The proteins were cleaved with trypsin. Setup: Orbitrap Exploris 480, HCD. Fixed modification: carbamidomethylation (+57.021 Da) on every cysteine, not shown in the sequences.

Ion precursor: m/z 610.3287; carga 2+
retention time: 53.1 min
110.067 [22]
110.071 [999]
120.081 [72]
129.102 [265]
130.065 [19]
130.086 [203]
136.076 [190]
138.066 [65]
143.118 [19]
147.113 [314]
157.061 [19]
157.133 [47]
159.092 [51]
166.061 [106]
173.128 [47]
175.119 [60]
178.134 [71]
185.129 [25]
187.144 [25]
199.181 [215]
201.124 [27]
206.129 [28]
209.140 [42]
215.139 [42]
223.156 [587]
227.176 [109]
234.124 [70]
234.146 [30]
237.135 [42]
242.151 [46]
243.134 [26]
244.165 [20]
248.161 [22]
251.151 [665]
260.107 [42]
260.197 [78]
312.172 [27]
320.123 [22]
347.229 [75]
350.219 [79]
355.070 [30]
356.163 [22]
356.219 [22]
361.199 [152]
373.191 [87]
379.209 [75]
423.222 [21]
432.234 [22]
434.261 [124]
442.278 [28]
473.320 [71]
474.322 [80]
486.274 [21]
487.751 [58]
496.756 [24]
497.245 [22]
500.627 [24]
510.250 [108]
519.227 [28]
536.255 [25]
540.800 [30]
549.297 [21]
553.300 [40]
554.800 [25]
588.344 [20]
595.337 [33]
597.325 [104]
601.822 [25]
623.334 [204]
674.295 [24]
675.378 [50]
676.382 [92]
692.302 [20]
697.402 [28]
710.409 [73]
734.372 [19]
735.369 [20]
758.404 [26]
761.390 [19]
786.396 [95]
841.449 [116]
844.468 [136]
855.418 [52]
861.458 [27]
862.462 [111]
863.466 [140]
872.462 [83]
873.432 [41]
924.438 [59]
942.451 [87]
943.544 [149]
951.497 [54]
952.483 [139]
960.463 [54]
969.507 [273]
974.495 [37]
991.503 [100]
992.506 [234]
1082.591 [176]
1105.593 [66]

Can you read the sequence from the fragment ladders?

The 2+ precursor at m/z 610.3287 corresponds to a neutral mass of 1218.643 Da.

The y series is read from the C-terminus and starts from water plus a proton (19.018):
y1 147.113: +128.095 = K
y2 260.197: +113.084 = L/I
y3 347.229: +87.032 = S
y4 434.261: +87.032 = S
y5 597.325: +163.064 = Y
y6 710.409: +113.084 = L/I
y7 841.449: +131.040 = M
y8 969.507: +128.058 = Q
y9 1082.591: +113.084 = L/I
The last y ion falls 137.06 short of MH+, which corresponds to H

Here is the b series, read from the N-terminus and starting from a proton (1.007):
b2 251.151: +250.144 = a gap, perhaps H + L/I
b3 379.209: +128.058 = Q
b4 510.250: +131.041 = M
b5 623.334: +113.084 = L/I
b6 786.396: +163.062 = Y
b7 873.432: +87.036 = S
b8 960.463: +87.031 = S
Delta mass, final b ion to full peptide (MH+ minus water): 241.18 = a gap, perhaps K + L/I

Matched peptide: HLQMLYSSIK. Calculated mass: 1218.643 Da. Caveat: nothing in these steps tells L from I.

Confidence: 0.99
Identified fragments: 110.07 (imm. H), 251.15 (b2), 223.16 (a2), 147.11 (y1), 969.51 (y8), 129.10 (y1-H2O), 623.33 (b5), 130.09 (y1-NH3), 136.08 (imm. Y), 1082.59 (y9), 361.20 (b3-H2O), 952.48 (y8-NH3), 434.26 (y4), 841.45 (y7), 510.25 (b4), 597.33 (y5), 786.40 (b6), 373.19 (internal LQM), 942.45 (b8-H2O), 260.20 (y2), 379.21 (b3), 347.23 (y3), 710.41 (y6), 960.46 (b8), 951.50 (y8-H2O), 855.42 (b7-H2O), 173.13 (internal SI-CO), 242.15 (internal LQ), 260.11 (internal QM), 873.43 (b7), 595.34 (a5), 201.12 (internal SI), 312.17 (b5++), 758.40 (a6), 601.82 (prec-NH3++), 536.26 (internal QMLY), 486.27 (internal LQML)
Likely co-fragmented peptide: ILEWSDGIRK, charge 2, m/z 608.84; its peaks: 227.18 (b2), 356.22 (b3), 473.32 (y4), 588.34 (y5), 675.38 (y6), 861.46 (y7)